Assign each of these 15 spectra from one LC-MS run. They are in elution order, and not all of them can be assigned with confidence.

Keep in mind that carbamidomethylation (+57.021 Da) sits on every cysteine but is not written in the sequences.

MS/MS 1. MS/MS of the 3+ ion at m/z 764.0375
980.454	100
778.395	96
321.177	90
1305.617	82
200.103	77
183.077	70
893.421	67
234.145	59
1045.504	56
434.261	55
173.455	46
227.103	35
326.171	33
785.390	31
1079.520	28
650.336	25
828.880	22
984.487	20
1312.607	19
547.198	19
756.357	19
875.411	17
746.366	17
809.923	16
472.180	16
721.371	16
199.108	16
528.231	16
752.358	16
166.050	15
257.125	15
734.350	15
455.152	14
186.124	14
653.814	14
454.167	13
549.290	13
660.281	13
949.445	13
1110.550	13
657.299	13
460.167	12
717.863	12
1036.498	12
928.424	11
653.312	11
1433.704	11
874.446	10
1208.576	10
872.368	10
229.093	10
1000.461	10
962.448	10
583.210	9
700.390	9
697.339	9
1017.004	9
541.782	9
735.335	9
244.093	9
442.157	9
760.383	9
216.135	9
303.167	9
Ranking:
1. AQGGNNEGKKPEVSN(deam)GATDISSK via the M+1 peak [probable]
Monoisotopic mass: 2288.0880 Da
Backbone bonds with an ion: 16 of 22
Identified fragments: 183.077 [b2-NH3+], 186.124 [internal GK], 199.108 [internal PE-CO], 200.103 [b2+], 216.135 [y2-H2O+], 227.103 [internal PE], 229.093 [internal NN], 234.145 [y2+], 244.093 [internal NE], 257.125 [b3+], 303.167 [y3-H2O+], 321.177 [y3+], 326.171 [internal PEV], 434.261 [y4+], 528.231 [internal PEVSN(deam)], 549.290 [y5+], 650.336 [y6+], 653.312 [y13++], 653.814 [y13++ isotope], 697.339 [y21+++], 721.371 [y7+], 756.357 [b15++], 760.383 [y8-H2O+], 778.395 [y8+], 809.923 [y16++], 874.446 [y17++], 875.411 [y9-H2O+], 893.421 [y9+], 928.424 [b19++], 962.448 [y10-H2O+], 980.454 [y10+], 984.487 [b10+], 1036.498 [y21-H2O++], 1045.504 [y21++], 1079.520 [y11+], 1305.617 [y13+], 1433.704 [y14+]

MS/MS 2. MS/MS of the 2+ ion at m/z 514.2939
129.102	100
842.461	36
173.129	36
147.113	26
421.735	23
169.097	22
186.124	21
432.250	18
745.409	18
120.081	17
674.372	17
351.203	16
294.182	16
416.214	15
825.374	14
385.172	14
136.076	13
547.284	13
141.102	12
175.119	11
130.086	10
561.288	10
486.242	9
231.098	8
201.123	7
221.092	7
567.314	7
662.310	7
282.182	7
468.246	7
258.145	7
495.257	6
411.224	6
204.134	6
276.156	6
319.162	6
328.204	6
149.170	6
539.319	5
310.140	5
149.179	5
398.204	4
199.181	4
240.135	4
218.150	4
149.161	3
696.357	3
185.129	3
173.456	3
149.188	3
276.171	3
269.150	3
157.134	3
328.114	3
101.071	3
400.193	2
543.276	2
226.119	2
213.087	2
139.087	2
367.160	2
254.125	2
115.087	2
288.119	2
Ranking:
1. GKPALEGVEK [secure]
Monoisotopic mass: 1026.5710 Da
Backbone bonds with an ion: 7 of 9
Identified fragments: 129.102 [y1-H2O+], 130.086 [y1-NH3+], 147.113 [y1+], 169.097 [b2-NH3+], 186.124 [b2+], 258.145 [y2-H2O+], 276.156 [y2+], 282.182 [internal PAL], 411.224 [internal PALE], 421.735 [y8++], 432.250 [y4+], 468.246 [internal PALEG], 543.276 [y5-H2O+], 561.288 [y5+], 567.314 [internal PALEGV], 674.372 [y6+], 745.409 [y7+], 842.461 [y8+]

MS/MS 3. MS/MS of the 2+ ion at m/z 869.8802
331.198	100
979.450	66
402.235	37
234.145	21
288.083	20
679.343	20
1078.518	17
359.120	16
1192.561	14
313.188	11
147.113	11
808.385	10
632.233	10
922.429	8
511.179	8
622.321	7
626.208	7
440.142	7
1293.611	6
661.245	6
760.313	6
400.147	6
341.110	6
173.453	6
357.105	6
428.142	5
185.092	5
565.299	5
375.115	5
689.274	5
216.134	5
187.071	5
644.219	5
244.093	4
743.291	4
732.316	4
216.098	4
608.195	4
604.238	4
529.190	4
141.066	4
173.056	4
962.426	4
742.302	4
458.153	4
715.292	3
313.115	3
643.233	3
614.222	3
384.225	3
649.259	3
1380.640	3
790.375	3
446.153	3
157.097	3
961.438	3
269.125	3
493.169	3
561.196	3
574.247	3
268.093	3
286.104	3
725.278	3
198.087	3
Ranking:
1. AN(deam)GDSTNVGNEGGYAPSK [secure]
Monoisotopic mass: 1737.7442 Da
Backbone bonds with an ion: 16 of 17
Identified fragments: 147.113 [y1+], 157.097 [internal VG], 173.056 [internal N(deam)G], 185.092 [internal PS], 187.071 [b2+], 216.098 [a3+], 216.134 [y2-H2O+], 234.145 [y2+], 244.093 [b3+], 288.083 [internal N(deam)GD], 313.188 [y3-H2O+], 331.198 [y3+], 341.110 [b4-H2O+], 359.120 [b4+], 375.115 [internal N(deam)GDS], 384.225 [y4-H2O+], 402.235 [y4+], 428.142 [b5-H2O+], 446.153 [b5+], 529.190 [b6-H2O+], 565.299 [y5+], 622.321 [y6+], 643.233 [b7-H2O+], 644.219 [b7-NH3+], 661.245 [b7+], 679.343 [y7+], 732.316 [a8+], 742.302 [b8-H2O+], 743.291 [b8-NH3+], 760.313 [b8+], 790.375 [y8-H2O+], 808.385 [y8+], 922.429 [y9+], 961.438 [y10-H2O+], 962.426 [y10-NH3+], 979.450 [y10+], 1078.518 [y11+], 1192.561 [y12+], 1293.611 [y13+], 1380.640 [y14+]

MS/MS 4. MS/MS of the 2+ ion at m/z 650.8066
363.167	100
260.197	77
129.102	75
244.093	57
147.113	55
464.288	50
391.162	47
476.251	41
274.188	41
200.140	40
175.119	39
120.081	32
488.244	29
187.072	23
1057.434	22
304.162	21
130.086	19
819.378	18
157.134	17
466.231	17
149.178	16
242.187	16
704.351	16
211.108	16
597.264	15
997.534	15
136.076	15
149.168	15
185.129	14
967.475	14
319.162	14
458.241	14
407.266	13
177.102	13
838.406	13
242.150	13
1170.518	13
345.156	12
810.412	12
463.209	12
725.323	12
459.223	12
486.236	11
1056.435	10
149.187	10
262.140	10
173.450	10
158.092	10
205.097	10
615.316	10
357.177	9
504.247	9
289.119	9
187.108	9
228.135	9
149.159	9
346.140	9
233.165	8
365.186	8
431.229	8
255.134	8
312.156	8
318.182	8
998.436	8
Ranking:
1. LN(-nh3)DRDQLCQR [favoured]
Identified fragments: 158.092 [y1-NH3+], 175.119 [y1+], 211.108 [b2+], 357.177 [internal DQL], 363.167 [b6++], 463.209 [y3+], 488.244 [y7++], 597.264 [b5+], 704.351 [y5+], 725.323 [b6+], 810.412 [a7+], 819.378 [y6+], 838.406 [b7+], 998.436 [b8+]

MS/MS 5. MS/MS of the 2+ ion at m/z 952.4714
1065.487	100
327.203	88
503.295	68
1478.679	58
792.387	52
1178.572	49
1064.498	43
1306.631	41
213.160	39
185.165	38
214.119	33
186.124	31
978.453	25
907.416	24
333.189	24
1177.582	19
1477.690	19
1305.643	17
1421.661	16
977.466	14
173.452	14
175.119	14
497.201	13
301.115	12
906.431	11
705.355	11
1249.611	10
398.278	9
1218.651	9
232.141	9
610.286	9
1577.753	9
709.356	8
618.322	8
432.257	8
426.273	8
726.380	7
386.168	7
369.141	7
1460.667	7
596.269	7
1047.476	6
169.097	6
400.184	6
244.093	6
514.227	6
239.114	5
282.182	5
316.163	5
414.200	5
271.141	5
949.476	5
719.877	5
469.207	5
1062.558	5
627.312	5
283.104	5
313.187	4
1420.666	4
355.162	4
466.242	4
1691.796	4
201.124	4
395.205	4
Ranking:
1. IVNVGDGAISAN(deam)SSDAVTGR [secure]
Monoisotopic mass: 1902.9283 Da
Backbone bonds with an ion: 18 of 19
Identified fragments: 175.119 [y1+], 185.165 [a2+], 186.124 [internal VN-CO], 201.124 [internal IS], 213.160 [b2+], 214.119 [internal VN], 232.141 [y2+], 244.093 [internal DGA], 271.141 [internal NVG], 301.115 [internal GDGA], 313.187 [internal VNV], 316.163 [y3-NH3+], 327.203 [b3+], 333.189 [y3+], 386.168 [internal NVGD], 398.278 [a4+], 426.273 [b4+], 432.257 [y4+], 503.295 [y5+], 618.322 [y6+], 705.355 [y7+], 709.356 [b8-NH3+], 726.380 [b8+], 792.387 [y8+], 907.416 [y9+], 978.453 [y10+], 1047.476 [y11-H2O+], 1065.487 [y11+], 1178.572 [y12+], 1249.611 [y13+], 1306.631 [y14+], 1421.661 [y15+], 1460.667 [y16-H2O+], 1478.679 [y16+], 1577.753 [y17+], 1691.796 [y18+]

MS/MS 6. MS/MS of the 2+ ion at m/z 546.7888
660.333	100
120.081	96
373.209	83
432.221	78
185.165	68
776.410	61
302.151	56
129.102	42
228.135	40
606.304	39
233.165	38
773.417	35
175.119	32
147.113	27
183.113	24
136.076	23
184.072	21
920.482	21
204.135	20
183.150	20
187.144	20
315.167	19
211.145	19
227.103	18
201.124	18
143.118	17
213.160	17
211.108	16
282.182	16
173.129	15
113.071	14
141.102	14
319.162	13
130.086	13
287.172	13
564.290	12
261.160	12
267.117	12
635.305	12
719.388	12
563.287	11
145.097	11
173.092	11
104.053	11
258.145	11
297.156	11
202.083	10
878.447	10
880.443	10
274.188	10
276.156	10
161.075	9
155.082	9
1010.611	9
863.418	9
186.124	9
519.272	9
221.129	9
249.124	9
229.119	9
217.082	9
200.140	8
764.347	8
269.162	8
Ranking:
1. GSGLGLSMVNR via the M+2 peak [secure]
Monoisotopic mass: 1089.5601 Da
Backbone bonds with an ion: 6 of 10
Identified fragments: 104.053 [M immonium], 175.119 [y1+], 184.072 [b3-H2O+], 202.083 [b3+], 287.172 [a4+], 297.156 [b4-H2O+], 315.167 [b4+], 519.272 [y4+], 606.304 [y5+], 719.388 [y6+], 776.410 [y7+]

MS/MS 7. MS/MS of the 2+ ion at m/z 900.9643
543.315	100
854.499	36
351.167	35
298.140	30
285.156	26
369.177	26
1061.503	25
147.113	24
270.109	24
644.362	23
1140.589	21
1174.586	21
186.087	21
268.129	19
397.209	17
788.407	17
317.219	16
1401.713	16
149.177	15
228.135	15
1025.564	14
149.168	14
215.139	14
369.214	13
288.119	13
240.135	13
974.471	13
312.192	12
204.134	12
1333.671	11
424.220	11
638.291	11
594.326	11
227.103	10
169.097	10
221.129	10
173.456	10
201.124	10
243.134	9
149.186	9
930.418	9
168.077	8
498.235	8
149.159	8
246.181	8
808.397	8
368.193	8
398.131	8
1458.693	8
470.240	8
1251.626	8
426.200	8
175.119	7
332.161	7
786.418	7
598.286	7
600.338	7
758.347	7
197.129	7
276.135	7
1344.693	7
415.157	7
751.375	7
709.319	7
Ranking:
1. QGVTFQN(deam)GNPLTPEAVK [secure]
Monoisotopic mass: 1799.9054 Da
Backbone bonds with an ion: 10 of 16
Identified fragments: 147.113 [y1+], 168.077 [b2-H2O+], 186.087 [b2+], 246.181 [y2+], 268.129 [b3-NH3+], 285.156 [b3+], 298.140 [internal PEA], 312.192 [internal PLT], 317.219 [y3+], 368.193 [b4-H2O+], 369.177 [b4-NH3+], 397.209 [internal PEAV], 415.157 [internal QN(deam)GN], 543.315 [y5+], 644.362 [y6+], 758.347 [b7-H2O+], 854.499 [y8+], 1025.564 [y10+], 1140.589 [y11+], 1251.626 [y12-NH3+]

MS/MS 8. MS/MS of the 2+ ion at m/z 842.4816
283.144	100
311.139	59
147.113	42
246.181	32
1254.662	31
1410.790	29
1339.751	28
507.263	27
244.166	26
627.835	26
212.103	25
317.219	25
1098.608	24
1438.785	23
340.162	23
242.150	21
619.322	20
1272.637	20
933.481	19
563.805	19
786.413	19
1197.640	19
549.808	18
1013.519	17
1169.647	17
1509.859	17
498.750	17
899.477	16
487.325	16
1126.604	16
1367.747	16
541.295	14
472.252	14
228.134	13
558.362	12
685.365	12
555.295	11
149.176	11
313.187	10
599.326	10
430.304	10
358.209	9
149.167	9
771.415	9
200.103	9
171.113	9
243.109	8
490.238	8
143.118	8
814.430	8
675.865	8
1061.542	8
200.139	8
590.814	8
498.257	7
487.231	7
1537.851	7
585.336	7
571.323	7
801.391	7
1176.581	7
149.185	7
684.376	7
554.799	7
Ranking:
1. (ac)-AKTNKWQNIAGLAVK [uncertain]
Identified fragments: 143.118 [internal GL-CO], 147.113 [y1+], 171.113 [internal GL], 200.139 [internal NI-CO], 228.134 [internal NI], 242.150 [b2+], 243.109 [internal QN], 246.181 [y2+], 313.187 [internal AGLA], 317.219 [y3+], 430.304 [y4+], 487.325 [y5+], 498.257 [b8-H2O++], 498.750 [b8-NH3++], 507.263 [b8++], 554.799 [b9-H2O++], 555.295 [b9-NH3++], 558.362 [y6+], 563.805 [b9++], 585.336 [b5+], 590.814 [b10-NH3++], 599.326 [b10++], 619.322 [b11-NH3++], 627.835 [b11++], 675.865 [b12-NH3++], 684.376 [b12++], 771.415 [b6+], 899.477 [b7+], 1013.519 [b8+], 1098.608 [a9+], 1126.604 [b9+], 1169.647 [a10+], 1197.640 [b10+], 1254.662 [b11+], 1339.751 [a12+], 1367.747 [b12+], 1410.790 [a13+], 1438.785 [b13+], 1509.859 [a14+], 1537.851 [b14+]

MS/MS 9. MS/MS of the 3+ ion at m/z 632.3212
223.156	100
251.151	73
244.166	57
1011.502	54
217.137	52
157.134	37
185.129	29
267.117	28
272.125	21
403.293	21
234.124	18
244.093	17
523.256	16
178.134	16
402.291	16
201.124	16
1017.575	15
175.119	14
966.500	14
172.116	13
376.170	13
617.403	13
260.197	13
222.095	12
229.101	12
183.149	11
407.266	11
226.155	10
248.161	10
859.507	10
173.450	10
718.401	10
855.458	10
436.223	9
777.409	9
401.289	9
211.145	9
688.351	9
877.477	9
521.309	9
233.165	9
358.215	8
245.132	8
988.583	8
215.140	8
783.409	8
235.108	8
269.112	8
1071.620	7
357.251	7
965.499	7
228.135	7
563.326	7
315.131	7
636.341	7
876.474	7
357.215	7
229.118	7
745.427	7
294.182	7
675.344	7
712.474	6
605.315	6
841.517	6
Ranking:
1. IAAGDMEAM(ox)FELNKLPK via the M+1 peak [uncertain]
2. IAAGDM(ox)EAMFELNKLPK via the M+1 peak [outside chance]
Identified fragments (first sequence): 157.134 [a2+], 185.129 [b2+], 226.155 [y2-H2O+], 244.166 [y2+], 357.251 [y3+], 712.474 [y6+], 841.517 [y7+], 988.583 [y8+], 1071.620 [y9-CH4SO+]

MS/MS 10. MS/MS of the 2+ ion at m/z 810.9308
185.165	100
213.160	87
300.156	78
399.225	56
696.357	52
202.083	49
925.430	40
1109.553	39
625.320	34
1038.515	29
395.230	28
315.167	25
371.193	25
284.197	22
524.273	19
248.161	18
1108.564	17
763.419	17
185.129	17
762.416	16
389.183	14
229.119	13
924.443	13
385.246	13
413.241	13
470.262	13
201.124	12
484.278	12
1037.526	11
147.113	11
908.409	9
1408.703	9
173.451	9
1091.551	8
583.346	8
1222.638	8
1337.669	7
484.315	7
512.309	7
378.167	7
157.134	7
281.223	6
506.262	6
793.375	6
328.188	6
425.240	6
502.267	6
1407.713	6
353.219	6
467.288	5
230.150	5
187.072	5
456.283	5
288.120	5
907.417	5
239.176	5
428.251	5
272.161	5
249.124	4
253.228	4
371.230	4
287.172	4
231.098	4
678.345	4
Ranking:
1. VLADIALNN(deam)ATEFTK [uncertain]
2. VLADIALN(deam)NATEFTK [outside chance]
Identified fragments (first sequence): 147.113 [y1+], 157.134 [internal LA-CO], 185.129 [internal LA], 185.165 [a2+], 187.072 [internal AD], 201.124 [internal DI-CO], 213.160 [b2+], 229.119 [internal DI], 230.150 [y2-H2O+], 231.098 [internal TE], 248.161 [y2+], 249.124 [internal FT], 284.197 [b3+], 288.120 [internal N(deam)AT], 300.156 [internal LAD], 371.193 [internal ADIA], 371.230 [a4+], 378.167 [internal TEF], 395.230 [y3+], 399.225 [b4+], 413.241 [internal LADI], 484.315 [a5+], 506.262 [y4-H2O+], 512.309 [b5+], 524.273 [y4+], 583.346 [b6+], 625.320 [y5+], 678.345 [y6-H2O+], 696.357 [y6+], 793.375 [y7-H2O+], 907.417 [y8-H2O+], 908.409 [y8-NH3+], 925.430 [y8+], 1038.515 [y9+], 1109.553 [y10+], 1222.638 [y11+], 1337.669 [y12+], 1408.703 [y13+]

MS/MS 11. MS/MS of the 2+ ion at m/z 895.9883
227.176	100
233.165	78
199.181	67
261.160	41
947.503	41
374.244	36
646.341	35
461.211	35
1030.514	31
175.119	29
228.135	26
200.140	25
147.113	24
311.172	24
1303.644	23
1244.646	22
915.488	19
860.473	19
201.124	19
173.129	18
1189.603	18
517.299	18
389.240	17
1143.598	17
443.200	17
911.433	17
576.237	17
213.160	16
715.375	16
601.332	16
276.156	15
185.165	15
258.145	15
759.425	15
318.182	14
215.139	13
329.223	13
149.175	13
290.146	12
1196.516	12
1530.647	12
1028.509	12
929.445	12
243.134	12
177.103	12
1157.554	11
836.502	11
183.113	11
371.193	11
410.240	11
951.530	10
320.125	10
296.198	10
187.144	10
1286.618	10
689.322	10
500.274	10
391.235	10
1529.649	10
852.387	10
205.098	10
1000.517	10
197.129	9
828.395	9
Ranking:
1. ILFLNNQSTIEQLEK via the M+1 peak [secure]
Monoisotopic mass: 1788.9622 Da
Backbone bonds with an ion: 12 of 14
Identified fragments: 147.113 [y1+], 199.181 [a2+], 227.176 [b2+], 258.145 [y2-H2O+], 276.156 [y2+], 371.193 [internal IEQ], 374.244 [b3+], 389.240 [y3+], 500.274 [y4-NH3+], 517.299 [y4+], 646.341 [y5+], 759.425 [y6+], 860.473 [y7+], 947.503 [y8+], 1189.603 [y10+], 1286.618 [y11-NH3+], 1303.644 [y11+]

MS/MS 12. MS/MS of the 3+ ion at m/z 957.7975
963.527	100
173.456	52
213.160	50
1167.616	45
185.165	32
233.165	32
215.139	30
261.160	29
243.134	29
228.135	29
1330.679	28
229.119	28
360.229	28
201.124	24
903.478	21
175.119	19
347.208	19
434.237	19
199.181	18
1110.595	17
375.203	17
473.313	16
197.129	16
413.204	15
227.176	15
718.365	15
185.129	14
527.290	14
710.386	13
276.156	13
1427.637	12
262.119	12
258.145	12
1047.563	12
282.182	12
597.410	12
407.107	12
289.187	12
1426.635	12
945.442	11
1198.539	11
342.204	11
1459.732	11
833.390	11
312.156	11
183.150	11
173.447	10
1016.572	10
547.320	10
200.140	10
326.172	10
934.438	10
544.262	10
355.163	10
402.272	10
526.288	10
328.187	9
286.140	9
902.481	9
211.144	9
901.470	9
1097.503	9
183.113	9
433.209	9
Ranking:
1. IVFIVSDLEVVDSADGNYTDAEEIEK via the M+1 peak [uncertain]
2. IVFIVSDLEVVDSADGN(deam)YTDAEEIEK [outside chance]
Identified fragments (first sequence): 185.165 [a2+], 213.160 [b2+], 258.145 [y2-H2O+], 276.156 [y2+], 360.229 [b3+], 473.313 [b4+], 718.365 [y6+], 833.390 [y7+], 934.438 [y8+], 1016.572 [b9+], 1097.503 [y9+]

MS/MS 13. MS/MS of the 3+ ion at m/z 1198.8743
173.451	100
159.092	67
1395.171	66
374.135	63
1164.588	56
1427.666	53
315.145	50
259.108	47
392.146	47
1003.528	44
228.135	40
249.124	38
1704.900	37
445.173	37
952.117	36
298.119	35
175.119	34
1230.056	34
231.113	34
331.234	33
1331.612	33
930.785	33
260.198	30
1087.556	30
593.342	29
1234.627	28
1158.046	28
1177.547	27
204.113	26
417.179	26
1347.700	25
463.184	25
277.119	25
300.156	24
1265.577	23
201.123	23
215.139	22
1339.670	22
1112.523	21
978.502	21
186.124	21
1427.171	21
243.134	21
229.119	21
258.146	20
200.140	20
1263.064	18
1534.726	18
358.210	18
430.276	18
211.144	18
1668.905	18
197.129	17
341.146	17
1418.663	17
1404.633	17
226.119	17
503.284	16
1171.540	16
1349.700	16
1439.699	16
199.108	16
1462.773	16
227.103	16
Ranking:
1. EFDAYDPEEM(ox)TEDVIRDREEMFEQLEALK via the M+1 peak [probable]
Monoisotopic mass: 3592.5862 Da
Backbone bonds with an ion: 7 of 28
Identified fragments: 249.124 [a2+], 259.108 [b2-H2O+], 260.198 [y2+], 277.119 [b2+], 331.234 [y3+], 374.135 [b3-H2O+], 392.146 [b3+], 445.173 [b4-H2O+], 463.184 [b4+], 1003.528 [y16++], 1395.171 [y23-CH4SO++], 1418.663 [y23-NH3++], 1427.171 [y23++], 1427.666 [y23++ isotope]

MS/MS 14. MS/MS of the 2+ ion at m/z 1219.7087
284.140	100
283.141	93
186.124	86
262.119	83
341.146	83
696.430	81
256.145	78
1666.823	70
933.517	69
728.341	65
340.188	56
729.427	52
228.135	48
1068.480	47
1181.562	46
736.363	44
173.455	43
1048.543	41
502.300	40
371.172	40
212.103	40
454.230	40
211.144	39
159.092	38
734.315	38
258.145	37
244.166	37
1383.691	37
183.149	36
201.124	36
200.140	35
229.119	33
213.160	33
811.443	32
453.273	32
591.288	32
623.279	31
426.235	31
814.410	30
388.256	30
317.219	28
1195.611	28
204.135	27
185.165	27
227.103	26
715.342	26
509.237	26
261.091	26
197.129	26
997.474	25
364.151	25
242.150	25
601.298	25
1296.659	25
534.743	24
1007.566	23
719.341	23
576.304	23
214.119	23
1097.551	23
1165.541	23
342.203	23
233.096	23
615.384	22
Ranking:
1. LDGAAQRVPVITGSITELVTVLGK via the M+1 peak [uncertain]
Identified fragments: 186.124 [y2-H2O+], 201.124 [a2+], 204.135 [y2+], 229.119 [b2+], 258.145 [a3+], 317.219 [y3+], 811.443 [b8+], 1007.566 [b10+]

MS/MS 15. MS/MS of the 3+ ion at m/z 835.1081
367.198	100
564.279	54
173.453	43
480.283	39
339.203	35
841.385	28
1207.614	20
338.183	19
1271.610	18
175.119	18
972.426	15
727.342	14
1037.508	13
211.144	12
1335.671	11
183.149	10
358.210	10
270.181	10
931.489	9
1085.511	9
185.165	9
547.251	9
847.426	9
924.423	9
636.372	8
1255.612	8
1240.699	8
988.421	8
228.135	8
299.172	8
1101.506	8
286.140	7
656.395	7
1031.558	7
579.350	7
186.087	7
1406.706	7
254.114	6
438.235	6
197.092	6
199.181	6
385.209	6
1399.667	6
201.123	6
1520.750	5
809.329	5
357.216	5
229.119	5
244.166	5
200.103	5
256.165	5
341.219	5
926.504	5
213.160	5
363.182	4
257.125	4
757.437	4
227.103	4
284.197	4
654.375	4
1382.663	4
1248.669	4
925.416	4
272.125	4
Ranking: none found

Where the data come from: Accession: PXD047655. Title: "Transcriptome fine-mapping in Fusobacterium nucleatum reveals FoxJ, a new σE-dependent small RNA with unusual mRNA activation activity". The sample analysed here came from Fusobacterium nucleatum subsp. nucleatum ATCC 23726. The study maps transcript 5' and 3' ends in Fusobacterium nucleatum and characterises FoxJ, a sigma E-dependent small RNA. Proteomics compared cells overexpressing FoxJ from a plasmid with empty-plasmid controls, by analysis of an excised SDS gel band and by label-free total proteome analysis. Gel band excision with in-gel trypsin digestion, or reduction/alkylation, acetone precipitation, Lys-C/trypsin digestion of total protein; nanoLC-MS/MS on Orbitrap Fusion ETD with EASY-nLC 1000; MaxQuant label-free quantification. Sample conditions: strain: ATCC 23726; material: cells; genome: NZ_CP028109.1. Cleaved with trypsin. How were the spectra acquired? On Orbitrap Fusion, using HCD.